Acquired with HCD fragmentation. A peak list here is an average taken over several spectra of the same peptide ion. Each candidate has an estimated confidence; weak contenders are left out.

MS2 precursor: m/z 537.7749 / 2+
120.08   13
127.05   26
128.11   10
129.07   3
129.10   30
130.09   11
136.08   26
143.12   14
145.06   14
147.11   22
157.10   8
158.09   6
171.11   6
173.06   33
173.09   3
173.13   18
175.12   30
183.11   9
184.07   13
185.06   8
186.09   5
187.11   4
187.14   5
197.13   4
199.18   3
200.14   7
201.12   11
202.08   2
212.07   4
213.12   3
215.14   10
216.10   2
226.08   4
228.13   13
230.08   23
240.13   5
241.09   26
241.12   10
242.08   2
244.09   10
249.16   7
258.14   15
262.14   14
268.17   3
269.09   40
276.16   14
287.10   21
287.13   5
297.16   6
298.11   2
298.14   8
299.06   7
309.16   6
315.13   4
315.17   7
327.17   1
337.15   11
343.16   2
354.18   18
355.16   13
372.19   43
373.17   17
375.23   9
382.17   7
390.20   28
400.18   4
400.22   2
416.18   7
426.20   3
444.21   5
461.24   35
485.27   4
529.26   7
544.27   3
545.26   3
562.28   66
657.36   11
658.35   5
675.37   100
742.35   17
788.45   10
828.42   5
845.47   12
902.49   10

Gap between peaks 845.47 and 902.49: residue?
The spacing of 57.02 matches glycine (G), whose residue mass is 57.02.

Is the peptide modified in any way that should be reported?
None.

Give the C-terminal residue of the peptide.
K, lysine.

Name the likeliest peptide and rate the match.
GDGGILTANEK (very strong, 99%)

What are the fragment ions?
y1-H2O+ 129.10
y1-NH3+ 130.09
internal GI-CO 143.12
a2+ 145.06
y1+ 147.11
internal AN-CO 158.09
internal GI 171.11
b2+ 173.06
internal TA 173.09
internal AN 186.09
internal LT-CO 187.14
internal LT-H2O 197.13
a3+ 202.08
b3-H2O+ 212.07
internal LT 215.14
internal NE-CO 216.10
internal NE-H2O 226.08
internal GGI 228.13
b3+ 230.08
internal NE 244.09
y2-H2O+ 258.14
b4-H2O+ 269.09
y2+ 276.16
b4+ 287.10
internal TAN 287.13
internal ANE 315.13
internal DGGI 343.16
y3-H2O+ 372.19
y3-NH3+ 373.17
b5-H2O+ 382.17
y3+ 390.20
b5+ 400.18
internal LTAN 400.22
internal TANE 416.18
y4-NH3+ 444.21
y4+ 461.24
precursor-NH3++ 529.26
y5-H2O+ 544.27
y5-NH3+ 545.26
y5+ 562.28
y6-H2O+ 657.36
y6+ 675.37
y7+ 788.45
y8+ 845.47
y9+ 902.49

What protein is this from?
Keratin, type I cytoskeletal 9 (KRT9, P35527), residues 144 to 154.

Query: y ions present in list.
y1, y2, y3, y4, y5, y6, y7, y8 and y9.